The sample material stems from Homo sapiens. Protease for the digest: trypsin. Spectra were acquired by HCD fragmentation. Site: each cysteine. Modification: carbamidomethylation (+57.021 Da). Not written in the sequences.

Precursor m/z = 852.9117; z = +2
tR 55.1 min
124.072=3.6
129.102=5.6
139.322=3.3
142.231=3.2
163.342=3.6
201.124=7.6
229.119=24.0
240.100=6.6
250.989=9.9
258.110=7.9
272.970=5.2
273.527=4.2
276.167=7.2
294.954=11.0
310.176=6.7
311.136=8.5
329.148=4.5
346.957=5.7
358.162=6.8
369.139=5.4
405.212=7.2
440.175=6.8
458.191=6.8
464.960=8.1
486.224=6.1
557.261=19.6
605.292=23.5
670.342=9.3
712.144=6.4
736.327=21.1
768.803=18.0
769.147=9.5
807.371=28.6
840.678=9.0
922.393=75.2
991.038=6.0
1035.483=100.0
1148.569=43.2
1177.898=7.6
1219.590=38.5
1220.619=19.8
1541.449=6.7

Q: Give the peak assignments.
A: 276.17 -> y2+ +TR, 405.21 -> y3+ +E, 605.29 -> y5+ +AE, 736.33 -> y6+ +M, 807.37 -> y7+ +A, 922.39 -> y8+ +D, 1035.48 -> y9+ +L, 1148.57 -> y10+ +I, 1219.59 -> y11+ +A, 229.12 -> b2+ +VE, 358.16 -> b3+ +E, 486.22 -> b4+ +Q, 557.26 -> b5+ +A, 670.34 -> b6+ +I, 201.12 -> a2+, 240.10 -> internal EQ-H2O, 258.11 -> internal EQ, 311.14 -> internal EQA-H2O, 329.15 -> internal EQA, 458.19 -> internal EEQA

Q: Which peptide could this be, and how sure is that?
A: VEEQAILDAMAEETR, firm

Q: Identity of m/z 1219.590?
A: Peak at m/z 1219.590, assigned y11+: the last 11 residues (AILDAMAEETR), charge 1+.

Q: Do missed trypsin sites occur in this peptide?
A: The peptide contains none.